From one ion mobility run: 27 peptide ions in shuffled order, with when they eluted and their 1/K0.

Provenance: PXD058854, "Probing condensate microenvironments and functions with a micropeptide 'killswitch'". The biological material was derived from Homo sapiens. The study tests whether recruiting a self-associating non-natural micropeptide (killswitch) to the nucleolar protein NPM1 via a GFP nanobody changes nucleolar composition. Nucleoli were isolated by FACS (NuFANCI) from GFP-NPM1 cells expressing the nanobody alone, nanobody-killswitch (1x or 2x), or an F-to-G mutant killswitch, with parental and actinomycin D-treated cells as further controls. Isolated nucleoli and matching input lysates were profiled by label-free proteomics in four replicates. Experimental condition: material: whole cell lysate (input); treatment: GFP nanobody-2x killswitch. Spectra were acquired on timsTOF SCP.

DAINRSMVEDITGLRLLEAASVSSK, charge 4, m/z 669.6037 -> 1/K0 0.914, RT 53.0 min
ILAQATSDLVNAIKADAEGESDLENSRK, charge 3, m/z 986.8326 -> 1/K0 1.243, RT 48.1 min
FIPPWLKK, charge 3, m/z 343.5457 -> 1/K0 0.687, RT 36.3 min
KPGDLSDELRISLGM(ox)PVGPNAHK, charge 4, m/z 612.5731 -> 1/K0 0.871, RT 38.0 min
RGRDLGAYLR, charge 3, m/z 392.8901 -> 1/K0 0.774, RT 19.9 min
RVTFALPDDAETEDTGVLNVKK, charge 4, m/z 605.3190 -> 1/K0 0.935, RT 38.2 min
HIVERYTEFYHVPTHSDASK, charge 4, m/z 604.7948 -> 1/K0 0.862, RT 25.2 min
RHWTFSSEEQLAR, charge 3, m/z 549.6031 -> 1/K0 0.826, RT 24.6 min
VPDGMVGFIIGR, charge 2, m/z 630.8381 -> 1/K0 0.932, RT 48.1 min
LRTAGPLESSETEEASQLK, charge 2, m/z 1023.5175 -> 1/K0 1.211, RT 26.4 min
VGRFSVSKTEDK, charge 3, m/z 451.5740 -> 1/K0 0.764, RT 13.0 min
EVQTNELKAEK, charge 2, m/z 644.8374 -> 1/K0 0.976, RT 13.3 min
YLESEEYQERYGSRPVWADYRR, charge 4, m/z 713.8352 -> 1/K0 0.955, RT 29.9 min
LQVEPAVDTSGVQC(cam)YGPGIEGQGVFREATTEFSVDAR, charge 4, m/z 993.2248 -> 1/K0 1.161, RT 49.6 min
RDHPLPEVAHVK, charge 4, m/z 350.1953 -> 1/K0 0.705, RT 15.6 min
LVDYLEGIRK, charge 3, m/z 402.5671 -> 1/K0 0.731, RT 32.1 min
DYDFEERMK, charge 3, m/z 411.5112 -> 1/K0 0.722, RT 23.6 min
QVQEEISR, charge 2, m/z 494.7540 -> 1/K0 0.844, RT 13.3 min
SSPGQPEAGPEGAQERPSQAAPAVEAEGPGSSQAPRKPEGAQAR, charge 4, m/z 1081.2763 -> 1/K0 1.137, RT 19.8 min
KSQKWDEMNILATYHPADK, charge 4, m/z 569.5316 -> 1/K0 0.857, RT 34.5 min
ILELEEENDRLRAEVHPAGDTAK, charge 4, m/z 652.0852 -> 1/K0 0.905, RT 31.1 min
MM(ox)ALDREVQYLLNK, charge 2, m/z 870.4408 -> 1/K0 1.140, RT 43.2 min
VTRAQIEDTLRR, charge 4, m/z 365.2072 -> 1/K0 0.715, RT 21.4 min
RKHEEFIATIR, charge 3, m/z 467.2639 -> 1/K0 0.805, RT 18.4 min
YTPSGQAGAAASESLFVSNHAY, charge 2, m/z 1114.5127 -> 1/K0 1.278, RT 38.2 min
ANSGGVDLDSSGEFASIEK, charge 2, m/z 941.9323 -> 1/K0 1.120, RT 35.5 min
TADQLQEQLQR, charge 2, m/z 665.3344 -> 1/K0 0.942, RT 21.9 min